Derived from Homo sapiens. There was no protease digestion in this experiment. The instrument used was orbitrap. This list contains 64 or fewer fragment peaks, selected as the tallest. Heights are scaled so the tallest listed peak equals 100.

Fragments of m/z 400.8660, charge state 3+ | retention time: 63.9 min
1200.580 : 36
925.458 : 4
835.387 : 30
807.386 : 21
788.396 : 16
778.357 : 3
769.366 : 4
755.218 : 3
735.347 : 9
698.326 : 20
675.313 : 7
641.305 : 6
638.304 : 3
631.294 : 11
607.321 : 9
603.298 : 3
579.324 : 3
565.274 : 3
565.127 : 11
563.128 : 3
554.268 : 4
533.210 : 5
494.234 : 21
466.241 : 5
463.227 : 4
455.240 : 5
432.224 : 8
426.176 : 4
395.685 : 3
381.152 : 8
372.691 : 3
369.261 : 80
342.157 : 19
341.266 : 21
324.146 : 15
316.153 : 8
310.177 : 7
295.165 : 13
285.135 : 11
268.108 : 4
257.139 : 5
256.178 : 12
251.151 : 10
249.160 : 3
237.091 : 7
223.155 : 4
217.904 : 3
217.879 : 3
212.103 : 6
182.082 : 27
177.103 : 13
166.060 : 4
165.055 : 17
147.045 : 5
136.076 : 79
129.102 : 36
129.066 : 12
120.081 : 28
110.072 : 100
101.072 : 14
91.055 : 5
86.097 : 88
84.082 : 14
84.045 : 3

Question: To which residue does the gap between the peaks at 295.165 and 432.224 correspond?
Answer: Between the peaks lies a gap of 137.059, matching histidine (H), for which the residue mass is 137.059.

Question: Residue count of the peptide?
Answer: Length: 10 residues.

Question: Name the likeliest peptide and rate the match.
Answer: {"AGFHLNEHLY": 0.99}

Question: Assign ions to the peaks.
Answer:
ion	m/z
imm E-H2O	84.045
imm L/I	86.097
a2	101.072
imm H	110.072
imm F	120.081
b2	129.066
imm Y	136.076
y1	182.082
HL-CO internal	223.155
HL internal	251.151
FH-CO internal	257.139
FH internal	285.135
y2	295.165
GFH internal	342.157
NEH internal	381.152
y3	432.224
GFHL internal	455.240
y7²⁺	463.227
HLNE internal	494.234
y9²⁺	565.274
y5	675.313
b7	769.366
y6	788.396
y7	925.458
precursor	1200.580

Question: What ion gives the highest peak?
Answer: The ion imm H accounts for m/z 110.072: the immonium ion of histidine.

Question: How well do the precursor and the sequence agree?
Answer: The m/z calculates to 400.8647, so the error is +3.2 ppm.

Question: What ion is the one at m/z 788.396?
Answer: m/z 788.396 is identified as y6, representing the last 6 residues (LNEHLY), charge 1+.